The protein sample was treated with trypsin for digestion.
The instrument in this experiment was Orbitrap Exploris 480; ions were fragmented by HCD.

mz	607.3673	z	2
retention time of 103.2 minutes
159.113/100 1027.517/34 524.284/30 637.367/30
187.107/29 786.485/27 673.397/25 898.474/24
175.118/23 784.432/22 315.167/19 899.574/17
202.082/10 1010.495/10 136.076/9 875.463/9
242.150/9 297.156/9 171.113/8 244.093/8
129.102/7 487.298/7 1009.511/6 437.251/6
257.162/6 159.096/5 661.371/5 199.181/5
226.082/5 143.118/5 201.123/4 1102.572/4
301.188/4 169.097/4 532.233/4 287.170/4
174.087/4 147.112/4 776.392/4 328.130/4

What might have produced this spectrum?
NSLIISVAAGIR
How sure: 99%
Alternatives: none close

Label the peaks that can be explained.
{"174.087": "a2", "175.118": "y1", "202.082": "b2", "242.150": "int(VAA)", "287.170": "a3", "297.156": "b3-H2O", "315.167": "b3", "487.298": "y5", "673.397": "y7", "786.485": "y8", "899.574": "y9"}
Likely also present: SVENFLSYVR, 2+, precursor 607.31. Ions: b2 187.107, y3 437.251, y4 524.284, y5 637.367, y6 784.432, y7 898.474, y8 1027.517